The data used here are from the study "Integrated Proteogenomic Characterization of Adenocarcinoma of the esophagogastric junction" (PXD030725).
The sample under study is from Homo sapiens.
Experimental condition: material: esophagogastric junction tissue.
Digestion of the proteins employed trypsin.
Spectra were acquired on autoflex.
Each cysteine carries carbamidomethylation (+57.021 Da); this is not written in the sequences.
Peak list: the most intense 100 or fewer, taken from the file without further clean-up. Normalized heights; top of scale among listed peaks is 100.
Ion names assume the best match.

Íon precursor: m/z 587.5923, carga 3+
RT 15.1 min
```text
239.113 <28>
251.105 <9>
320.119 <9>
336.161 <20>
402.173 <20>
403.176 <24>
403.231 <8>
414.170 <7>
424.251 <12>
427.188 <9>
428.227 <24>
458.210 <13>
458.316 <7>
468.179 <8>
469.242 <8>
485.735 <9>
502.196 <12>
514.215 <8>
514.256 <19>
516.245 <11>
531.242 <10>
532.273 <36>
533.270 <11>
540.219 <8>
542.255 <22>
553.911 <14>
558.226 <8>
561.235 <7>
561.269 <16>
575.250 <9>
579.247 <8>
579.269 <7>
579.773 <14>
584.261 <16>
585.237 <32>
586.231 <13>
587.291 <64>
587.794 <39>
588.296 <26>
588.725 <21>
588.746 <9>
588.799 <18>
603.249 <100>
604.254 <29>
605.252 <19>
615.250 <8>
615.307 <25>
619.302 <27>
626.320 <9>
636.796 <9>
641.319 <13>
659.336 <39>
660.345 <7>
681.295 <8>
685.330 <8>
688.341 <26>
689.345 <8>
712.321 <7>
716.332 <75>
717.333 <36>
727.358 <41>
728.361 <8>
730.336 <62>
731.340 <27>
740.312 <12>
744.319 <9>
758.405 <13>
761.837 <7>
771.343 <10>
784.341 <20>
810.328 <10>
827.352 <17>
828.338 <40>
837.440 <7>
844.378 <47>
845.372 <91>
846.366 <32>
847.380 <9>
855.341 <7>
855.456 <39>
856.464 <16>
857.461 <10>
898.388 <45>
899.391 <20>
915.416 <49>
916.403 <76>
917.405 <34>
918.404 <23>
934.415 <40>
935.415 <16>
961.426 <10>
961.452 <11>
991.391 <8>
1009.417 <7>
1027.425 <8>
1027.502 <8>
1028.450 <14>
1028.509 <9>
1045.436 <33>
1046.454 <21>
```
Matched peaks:
mz,ion
403.231,y3
532.273,y4
619.302,y5
1045.436,y9
579.773,y10^2
636.796,y11^2
761.837,y13^2
553.911,y14^3
239.113,b2
402.173,b3
603.249,b5
716.332,b6
845.372,b7
916.403,b8
615.250,b11^2
514.256,y4-18
730.336,y6-18
1027.425,y9-18
514.215,y9-18^2
585.237,b5-18
827.352,b7-18
828.338,b7-17
898.388,b8-18
688.341,a6
604.254,b5 13C
605.252,b5 13C2
689.345,a6 13C
717.333,b6 13C
731.340,y6-18 13C
899.391,b8-18 13C
917.405,b8 13C
918.404,b8 13C2
ID: THYSNIEAN[-17.0265]ESEEVR
Estimated confidence: 75%
Runners-up: nothing close
Observed mass: 1759.755 Da